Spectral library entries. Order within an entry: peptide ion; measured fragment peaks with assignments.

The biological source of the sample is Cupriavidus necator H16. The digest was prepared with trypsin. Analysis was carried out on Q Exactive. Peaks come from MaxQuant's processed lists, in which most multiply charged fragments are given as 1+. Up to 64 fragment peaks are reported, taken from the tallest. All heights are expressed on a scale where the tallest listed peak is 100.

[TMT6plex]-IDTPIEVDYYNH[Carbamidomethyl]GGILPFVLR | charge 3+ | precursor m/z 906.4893
102.056 = 11 = E immonium
110.072 = 10 = H immonium
120.082 = 13 = F immonium
136.077 = 76 = Y immonium
158.093 = 7 = y1-NH3+
159.093 = 6
167.094 = 100
169.098 = 5
173.151 = 10
175.120 = 48 = y1+
183.151 = 10 = internal-PI-CO
186.154 = 6
211.146 = 8 = internal-PI
217.135 = 10 = internal-PF-CO
228.136 = 7 = internal-GGI
230.172 = 64 = whole tag
245.130 = 14 = internal-PF
252.111 = 7 = internal-H[Carbamidomethyl]G
271.178 = 8 = y2-NH3+
288.205 = 6 = y2+
309.132 = 11 = internal-NH[Carbamidomethyl]
315.261 = 13 = a1+
340.188 = 9 = internal-PIE
343.257 = 13 = b1+
344.199 = 14 = internal-PFV
376.278 = 22
458.284 = 63 = b2+
475.345 = 6
531.336 = 6 = a3+
559.332 = 39 = b3+
616.352 = 8
623.344 = 8
631.397 = 29 = y5+
656.386 = 17 = b4+
729.439 = 13
744.480 = 20 = y6+
769.470 = 32 = b5+
800.474 = 9
804.436 = 16
857.493 = 8
898.512 = 49 = b6+
900.507 = 6
914.586 = 29 = y8+
930.951 = 10 = b14++
971.607 = 91 = y9+
997.580 = 9 = b7+
1112.606 = 52 = b8+
1165.689 = 64 = y10+
1186.543 = 8
1227.660 = 7
1275.664 = 12 = b9+
1279.731 = 26 = y11+
1438.724 = 7 = b10+
1442.793 = 9 = y12+
1552.763 = 10 = b11+
1605.859 = 7 = y13+
1746.863 = 6 = b12+
1803.887 = 7 = b13+
1945.991 = 8 = a15+
1973.978 = 17 = b15+
2088.067 = 8
2700.431 = 24
2717.461 = 45 = precursor+
2719.430 = 12
Assignment confidence: very likely, 90%

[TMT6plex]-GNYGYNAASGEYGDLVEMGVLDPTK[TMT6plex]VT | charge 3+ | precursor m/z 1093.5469
101.072 = 5
102.056 = 5 = y1-H2O+
110.072 = 9
112.088 = 5
120.082 = 11
136.077 = 36 = Y immonium
143.119 = 5
158.093 = 5
159.093 = 5
167.094 = 5
173.151 = 12
175.120 = 24
185.166 = 6 = internal-LV-CO
186.154 = 7
187.073 = 5 = internal-GE
201.125 = 6 = y2-H2O+
213.161 = 7 = internal-LV
229.119 = 8 = internal-DL
230.172 = 93 = whole tag
273.214 = 7
274.105 = 15 = internal-SGE
286.141 = 6 = internal-GDL
301.209 = 5
301.246 = 6
315.261 = 6
336.121 = 21 = internal-YGD
343.256 = 12
376.278 = 28
401.238 = 7 = b2+
414.294 = 11
473.330 = 5
528.373 = 5
556.368 = 18 = internal-PTK[TMT6plex]
564.306 = 7 = b3+
576.394 = 8 = y3+
584.398 = 20
609.217 = 7
621.320 = 15 = b4+
655.431 = 13 = internal-PTK[TMT6plex]V
677.381 = 5
683.469 = 11
756.387 = 8 = a5+
770.455 = 5
774.495 = 100 = y5+
784.383 = 23 = b5+
889.521 = 34 = y6+
898.428 = 37 = b6+
940.565 = 5
969.466 = 73 = b7+
1002.605 = 22 = y7+
1012.498 = 5
1040.503 = 65 = b8+
1127.530 = 24 = b9+
1158.692 = 16 = y9+
1166.545 = 10 = b10-H2O+
1184.551 = 8 = b10+
1285.601 = 6 = a11+
1313.600 = 27 = b11+
1315.593 = 5
1418.761 = 8
1476.655 = 5 = b12+
1503.844 = 19
1648.698 = 12 = b14+
2186.066 = 11
Assignment confidence: near certain, 99%